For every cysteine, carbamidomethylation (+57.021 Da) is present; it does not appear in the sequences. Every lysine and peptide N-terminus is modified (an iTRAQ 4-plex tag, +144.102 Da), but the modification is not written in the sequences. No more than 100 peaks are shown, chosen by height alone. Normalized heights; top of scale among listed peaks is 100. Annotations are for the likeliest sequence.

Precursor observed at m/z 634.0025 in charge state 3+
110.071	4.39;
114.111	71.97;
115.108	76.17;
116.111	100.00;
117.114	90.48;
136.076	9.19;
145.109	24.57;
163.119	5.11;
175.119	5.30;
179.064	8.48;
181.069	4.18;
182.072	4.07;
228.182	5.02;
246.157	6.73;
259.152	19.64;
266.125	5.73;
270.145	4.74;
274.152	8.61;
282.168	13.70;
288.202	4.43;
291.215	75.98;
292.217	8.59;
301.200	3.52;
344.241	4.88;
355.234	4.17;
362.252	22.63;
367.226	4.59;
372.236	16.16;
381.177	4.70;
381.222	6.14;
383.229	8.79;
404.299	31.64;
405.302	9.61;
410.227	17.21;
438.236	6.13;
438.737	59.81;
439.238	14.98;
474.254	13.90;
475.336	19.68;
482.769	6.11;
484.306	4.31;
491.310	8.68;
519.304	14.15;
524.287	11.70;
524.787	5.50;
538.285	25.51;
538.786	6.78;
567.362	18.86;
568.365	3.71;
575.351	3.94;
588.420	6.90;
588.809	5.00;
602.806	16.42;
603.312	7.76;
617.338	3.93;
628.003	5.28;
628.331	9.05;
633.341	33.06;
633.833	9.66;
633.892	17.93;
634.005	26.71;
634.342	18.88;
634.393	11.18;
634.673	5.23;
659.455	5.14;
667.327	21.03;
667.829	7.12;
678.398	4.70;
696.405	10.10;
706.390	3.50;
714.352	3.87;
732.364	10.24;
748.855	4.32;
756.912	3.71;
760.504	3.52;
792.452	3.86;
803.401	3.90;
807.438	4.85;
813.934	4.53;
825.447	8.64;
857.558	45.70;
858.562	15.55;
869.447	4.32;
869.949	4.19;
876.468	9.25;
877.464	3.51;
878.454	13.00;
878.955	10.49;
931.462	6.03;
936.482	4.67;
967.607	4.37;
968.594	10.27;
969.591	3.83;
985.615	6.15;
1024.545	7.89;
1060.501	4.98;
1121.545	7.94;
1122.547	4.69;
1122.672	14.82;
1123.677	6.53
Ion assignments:
116.11	reporter
117.11	reporter
115.11	reporter
291.22	y1
114.11	reporter
438.74	b5++
404.30	y2
634.01	prec+++
538.29	b7++
145.11	whole tag
667.33	b9++
634.34	prec+++ 13C
567.36	y3
602.81	b8++
439.24	b5++ 13C
474.25	b6++
696.41	y4
405.30	y2 13C
876.47	b5
136.08	imm Y
628.33	prec-NH3+++
825.45	y5
274.15	b1
292.22	y1 13C
1024.55	y7
603.31	b8++ 13C
667.83	b9++ 13C
538.79	b7++ 13C
246.16	a1
381.22	b4++
628.00	prec-H2O+++
634.67	prec+++ 13C2
807.44	y5-H2O
678.40	y4-H2O
936.48	y6-NH3
813.93	y11++
748.86	b10++
568.37	y3 13C
756.91	y10++
877.46	b5 13C
706.39	y9++
Rank 1: ENTKDAQEEYIK (confidence 0.99)
Mods: only the fixed ones
Calculated mass: 1898.9951 Da
Precursor mass error: -5.0 ppm
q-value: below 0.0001
Protein match: Fructose-bisphosphate aldolase (Aldoart2, A6ZI47)
Protein's organism: Mus musculus
Order not shown by the fragments: none

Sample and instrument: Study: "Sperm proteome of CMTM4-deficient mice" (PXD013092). The sample was taken from Mus musculus. Recorded for this sample: material: sperm; itraq mix: Cmtm4 knockout and wild type. Protein cleavage by trypsin. The experiment used Q Exactive as its mass spectrometer.